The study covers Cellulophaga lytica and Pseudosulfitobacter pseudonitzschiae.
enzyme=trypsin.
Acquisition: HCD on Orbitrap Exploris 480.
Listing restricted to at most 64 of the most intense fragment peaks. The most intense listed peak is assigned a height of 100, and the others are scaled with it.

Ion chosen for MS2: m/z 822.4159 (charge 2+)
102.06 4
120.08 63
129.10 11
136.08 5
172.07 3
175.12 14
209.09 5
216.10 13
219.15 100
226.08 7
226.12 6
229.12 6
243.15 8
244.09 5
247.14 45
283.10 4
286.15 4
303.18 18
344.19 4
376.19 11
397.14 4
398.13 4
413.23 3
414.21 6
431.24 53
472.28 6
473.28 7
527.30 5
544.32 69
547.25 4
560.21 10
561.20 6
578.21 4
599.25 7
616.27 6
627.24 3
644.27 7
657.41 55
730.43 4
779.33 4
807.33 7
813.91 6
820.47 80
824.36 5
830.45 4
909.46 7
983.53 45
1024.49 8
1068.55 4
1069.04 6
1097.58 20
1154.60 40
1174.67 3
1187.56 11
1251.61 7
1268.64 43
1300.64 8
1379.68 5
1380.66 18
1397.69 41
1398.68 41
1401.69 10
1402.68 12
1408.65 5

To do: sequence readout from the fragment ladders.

The precursor sits at m/z 822.4159 with charge 2+, so the neutral mass is 1642.817 Da.

For the y series, read from the C-terminus and start from water plus a proton (19.018):
y1 175.12: +156.10 = R
y2 303.18: +128.06 = Q
y3 431.24: +128.06 = Q
y4 544.32: +113.08 = L/I
y5 657.41: +113.09 = L/I
y6 820.47: +163.06 = Y
y7 983.53: +163.06 = Y
y8 1097.58: +114.05 = N
y9 1154.60: +57.02 = G
y10 1268.64: +114.04 = N
y11 1397.69: +129.05 = E
Interval from the last y ion to the full peptide (MH+): 246.13 = possibly F + V (order not shown)

b series (read from the N-terminus; start 1.007, a proton):
b2 247.14: +246.13 = possibly F + V (order not shown)
b3 376.19: +129.05 = E
b5 547.25: +171.06 = possibly G + N (order not shown)
b7 824.36: +277.11 = possibly N + Y (order not shown)

That gives <246.13>ENGNYYLLQQR; these steps do not settle the rest. Mass does not tell L from I, so L stands for either.

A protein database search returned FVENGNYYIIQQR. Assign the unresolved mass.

- FV: calculated 246.137, observed 246.13
Peptide mass: 1642.810 Da (calculated).

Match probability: 99%
Peak labels:
| m/z | ion |
|---|---|
| 102.06 | immonium E |
| 120.08 | immonium F |
| 136.08 | immonium Y |
| 172.07 | internal-NG |
| 175.12 | y1 |
| 216.10 | internal-EN-CO |
| 219.15 | a2 |
| 226.08 | internal-EN-H2O |
| 229.12 | internal-VE |
| 244.09 | internal-EN |
| 247.14 | b2 |
| 286.15 | y2-NH3 |
| 303.18 | y2 |
| 376.19 | b3 |
| 413.23 | y3-H2O |
| 414.21 | y3-NH3 |
| 431.24 | y3 |
| 527.30 | y4-NH3 |
| 544.32 | y4 |
| 547.25 | b5 |
| 644.27 | b6-NH3 |
| 657.41 | y5 |
| 807.33 | b7-NH3 |
| 813.91 | p-NH3(2+) |
| 820.47 | y6 |
| 824.36 | b7 |
| 983.53 | y7 |
| 1097.58 | y8 |
| 1154.60 | y9 |
| 1251.61 | y10-NH3 |
| 1268.64 | y10 |
| 1379.68 | y11-H2O |
| 1380.66 | y11-NH3 |
| 1397.69 | y11 |
| 1398.68 | y11 iso1 |